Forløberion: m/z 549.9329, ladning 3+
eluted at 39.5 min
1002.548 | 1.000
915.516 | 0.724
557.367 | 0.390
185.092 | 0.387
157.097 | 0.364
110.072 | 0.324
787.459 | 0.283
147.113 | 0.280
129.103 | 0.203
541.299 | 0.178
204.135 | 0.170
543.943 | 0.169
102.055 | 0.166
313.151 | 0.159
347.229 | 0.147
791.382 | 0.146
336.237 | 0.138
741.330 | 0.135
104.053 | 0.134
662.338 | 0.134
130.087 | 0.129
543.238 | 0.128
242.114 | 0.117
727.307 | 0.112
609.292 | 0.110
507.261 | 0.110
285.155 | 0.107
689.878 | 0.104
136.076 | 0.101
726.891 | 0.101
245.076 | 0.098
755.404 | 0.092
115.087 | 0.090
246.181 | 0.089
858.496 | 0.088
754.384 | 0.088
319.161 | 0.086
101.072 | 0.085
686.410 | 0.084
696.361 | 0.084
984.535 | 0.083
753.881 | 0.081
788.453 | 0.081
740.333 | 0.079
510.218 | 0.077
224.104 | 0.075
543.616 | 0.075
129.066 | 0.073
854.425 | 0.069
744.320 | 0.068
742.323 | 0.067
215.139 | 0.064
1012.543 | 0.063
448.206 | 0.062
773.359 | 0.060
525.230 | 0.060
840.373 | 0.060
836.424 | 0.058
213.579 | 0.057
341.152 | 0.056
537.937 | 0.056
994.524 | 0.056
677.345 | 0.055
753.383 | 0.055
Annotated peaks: 101.072 a1 | 102.055 imm E | 129.103 y1-H2O | 130.087 y1-NH3 | 147.113 y1 | 204.135 y2 | 319.161 y3 | 448.206 y4 | 662.338 y6 | 727.307 b6-NH3 | 744.320 b6 | 773.359 y7-H2O | 791.382 y7 | 840.373 b7-NH3
Putative peptide: QDNRETIELTEDGK
Chance of being right: 0.99
Modifications: none
Elemental formula: C66H110N20O29
Monoisotopic mass: 1646.7748 Da
Error: +1.3 ppm
Backbone bonds with an ion: 7 of 13
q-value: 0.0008
Source protein: Vesicular glutamate transporter 2 (Slc17a6, Q8BLE7)
Species: Mus musculus
Precursor neutral mass: 1646.777 Da
Order taken from the database: Q1-T6, L9-T10

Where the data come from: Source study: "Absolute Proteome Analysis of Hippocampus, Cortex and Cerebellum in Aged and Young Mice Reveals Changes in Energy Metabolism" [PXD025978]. Biological source: Mus musculus. Sample details: strain: C57BL/10J; extract: SDS lysate, MED FASP LysC and trypsin digest. The digesting enzyme was trypsin. Which instrument and fragmentation? Q Exactive HF and HCD.